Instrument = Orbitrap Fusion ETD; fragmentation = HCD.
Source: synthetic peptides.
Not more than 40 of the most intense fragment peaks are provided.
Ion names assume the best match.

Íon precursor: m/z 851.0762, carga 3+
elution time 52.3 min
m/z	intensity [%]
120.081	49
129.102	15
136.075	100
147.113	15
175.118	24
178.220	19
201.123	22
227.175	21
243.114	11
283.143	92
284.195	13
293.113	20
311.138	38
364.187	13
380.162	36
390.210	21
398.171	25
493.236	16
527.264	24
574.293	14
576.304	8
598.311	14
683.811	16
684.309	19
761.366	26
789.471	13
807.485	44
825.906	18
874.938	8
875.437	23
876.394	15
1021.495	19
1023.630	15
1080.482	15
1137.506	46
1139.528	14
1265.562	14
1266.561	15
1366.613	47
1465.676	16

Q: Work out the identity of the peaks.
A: 120.08 is Imm-F, 136.08 is Imm-Y, 175.12 is y1, 201.12 is internal-SL, 283.14 is a2, 284.20 is internal-VAL, 293.11 is internal-YE, 311.14 is b2, 364.19 is internal-SLY, 380.16 is b3-H2O, 390.21 is y3, 398.17 is b3, 527.26 is y4, 598.31 is y5, 683.81 is y12++, 684.31 is y12++ iso1, 761.37 is y6, 874.94 is y16++, 876.39 is y7, 1080.48 is y9, 1137.51 is y10, 1265.56 is y11, 1266.56 is y11 iso1, 1366.61 is y12, 1465.68 is y13

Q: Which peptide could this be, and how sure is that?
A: YFSLYEVALVTQGGFDYAHSQR
Estimated probability: 90%